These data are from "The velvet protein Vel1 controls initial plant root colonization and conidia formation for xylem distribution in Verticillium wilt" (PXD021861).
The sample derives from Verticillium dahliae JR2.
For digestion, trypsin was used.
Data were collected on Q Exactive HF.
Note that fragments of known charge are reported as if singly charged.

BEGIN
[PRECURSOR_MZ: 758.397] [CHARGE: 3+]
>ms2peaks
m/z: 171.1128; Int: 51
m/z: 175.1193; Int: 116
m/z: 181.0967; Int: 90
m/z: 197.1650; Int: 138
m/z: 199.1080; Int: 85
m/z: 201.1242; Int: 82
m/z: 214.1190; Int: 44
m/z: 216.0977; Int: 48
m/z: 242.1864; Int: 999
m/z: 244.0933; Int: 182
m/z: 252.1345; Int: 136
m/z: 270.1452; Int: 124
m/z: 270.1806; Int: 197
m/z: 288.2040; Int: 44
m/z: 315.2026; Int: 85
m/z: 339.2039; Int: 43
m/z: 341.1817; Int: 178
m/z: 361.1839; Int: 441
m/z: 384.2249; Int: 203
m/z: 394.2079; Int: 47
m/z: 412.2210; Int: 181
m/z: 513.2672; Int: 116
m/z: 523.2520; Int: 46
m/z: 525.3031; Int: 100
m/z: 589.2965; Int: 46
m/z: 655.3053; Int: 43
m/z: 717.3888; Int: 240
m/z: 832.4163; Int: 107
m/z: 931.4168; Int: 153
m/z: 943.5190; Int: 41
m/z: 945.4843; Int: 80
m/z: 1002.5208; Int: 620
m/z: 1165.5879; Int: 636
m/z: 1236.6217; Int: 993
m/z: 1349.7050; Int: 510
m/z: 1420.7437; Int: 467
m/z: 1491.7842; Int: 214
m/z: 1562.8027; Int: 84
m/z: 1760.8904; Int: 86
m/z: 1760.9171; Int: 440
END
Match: [Carbamidomethyl]-IVNEPTAAAIAYGLDKLDGER 85%
Modified residues: carbamidomethylation on the N-terminus; Matched intensity: 90%; Bonds covered: 16 of 20; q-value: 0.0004; Measured neutral mass: 2272.169 Da; Residues the ladder does not order: P5-T6, G13-L14, L17-D18, G19-E20
Annotation: y1 175.1193, y3 361.1839, y3^2 181.0967, y5 589.2965, y6 717.3888, y7 832.4163, y9 1002.5208, y10 1165.5879, y11 1236.6217, y12 1349.7050, y13 1420.7437, y14 1491.7842, y15 1562.8027, y17 1760.9171, b1 171.1128, b2 270.1806, b3 384.2249, b4 513.2672, a2 242.1864, int. PT 199.1080, int. VN 214.1190, int. NE-28 216.0977, int. NE 244.0933, int. PTA-18 252.1345, int. PTA 270.1452, int. PTAA 341.1817, int. PTAAA 412.2210, int. PTAAAI 525.3031